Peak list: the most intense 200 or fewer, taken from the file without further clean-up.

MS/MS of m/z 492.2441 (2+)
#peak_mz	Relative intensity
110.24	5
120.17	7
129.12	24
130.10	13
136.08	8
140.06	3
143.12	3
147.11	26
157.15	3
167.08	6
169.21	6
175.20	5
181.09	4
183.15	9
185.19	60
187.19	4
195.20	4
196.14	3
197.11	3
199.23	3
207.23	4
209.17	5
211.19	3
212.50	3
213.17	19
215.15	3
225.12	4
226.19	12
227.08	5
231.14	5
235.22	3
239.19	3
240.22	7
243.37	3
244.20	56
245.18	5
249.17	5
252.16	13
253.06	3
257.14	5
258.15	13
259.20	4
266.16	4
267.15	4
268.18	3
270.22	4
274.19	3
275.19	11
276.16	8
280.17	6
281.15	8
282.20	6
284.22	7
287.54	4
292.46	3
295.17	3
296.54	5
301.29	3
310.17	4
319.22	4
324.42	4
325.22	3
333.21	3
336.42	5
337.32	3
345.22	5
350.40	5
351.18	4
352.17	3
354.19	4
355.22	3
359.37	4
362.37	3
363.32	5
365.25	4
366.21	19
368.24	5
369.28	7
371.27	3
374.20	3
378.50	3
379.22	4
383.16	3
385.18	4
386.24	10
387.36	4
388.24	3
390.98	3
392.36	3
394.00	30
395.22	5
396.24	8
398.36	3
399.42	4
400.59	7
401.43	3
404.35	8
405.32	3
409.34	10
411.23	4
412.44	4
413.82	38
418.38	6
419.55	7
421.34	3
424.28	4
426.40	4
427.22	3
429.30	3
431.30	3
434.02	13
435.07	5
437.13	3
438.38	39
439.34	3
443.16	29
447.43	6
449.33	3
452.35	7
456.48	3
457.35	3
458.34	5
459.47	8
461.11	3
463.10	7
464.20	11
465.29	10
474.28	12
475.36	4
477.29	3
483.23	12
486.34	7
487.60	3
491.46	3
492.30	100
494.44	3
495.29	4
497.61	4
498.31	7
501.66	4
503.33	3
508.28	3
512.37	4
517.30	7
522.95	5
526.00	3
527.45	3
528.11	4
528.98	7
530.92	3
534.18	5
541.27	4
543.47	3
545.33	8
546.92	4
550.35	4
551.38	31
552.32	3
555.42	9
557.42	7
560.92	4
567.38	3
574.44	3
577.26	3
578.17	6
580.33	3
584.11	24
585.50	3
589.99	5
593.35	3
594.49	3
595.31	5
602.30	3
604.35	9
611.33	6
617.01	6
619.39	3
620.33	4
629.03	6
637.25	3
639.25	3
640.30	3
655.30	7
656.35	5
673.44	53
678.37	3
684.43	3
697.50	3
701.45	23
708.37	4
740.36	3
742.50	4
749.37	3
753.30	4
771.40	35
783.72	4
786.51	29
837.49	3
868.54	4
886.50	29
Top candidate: VIS(ph)SIEQK, 0.50; VLS(ph)SIEQK, 0.50
These differ only by I and L, which have the same mass.
Peaks accounted for (best match):
* 147.11 = y1
* 275.19 = y2
* 404.35 = y3
* 517.30 = y4
* 604.35 = y5
* 771.40 = y6
* 213.17 = b2
* 580.33 = b5
* 129.12 = y1-H2O
* 258.15 = y2-NH3
* 673.44 = y6-H3PO4
* 786.51 = y7-H3PO4
* 394.00 = y7-H3PO4(2+)
* 195.20 = b2-H2O
* 369.28 = b4-H3PO4
* 611.33 = b6-H3PO4
* 185.19 = a2
* 386.24 = y3-H2O or y6(2+)
* 443.16 = precursor-H3PO4(2+)
* 483.23 = precursor-H2O(2+)
* 405.32 = y3 isotope

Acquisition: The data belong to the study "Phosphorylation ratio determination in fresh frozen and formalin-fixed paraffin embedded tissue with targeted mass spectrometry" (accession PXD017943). Species sampled: Homo sapiens. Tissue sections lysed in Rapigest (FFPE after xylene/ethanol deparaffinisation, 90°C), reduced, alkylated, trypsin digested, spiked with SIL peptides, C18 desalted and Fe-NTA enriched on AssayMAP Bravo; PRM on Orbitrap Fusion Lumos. The sample: material: fresh frozen brain tissue; clinical group: glioblastoma multiforme. Note that the instrument was Orbitrap Fusion Lumos. Fragment masses are of low resolution, good to about 0.5 m/z.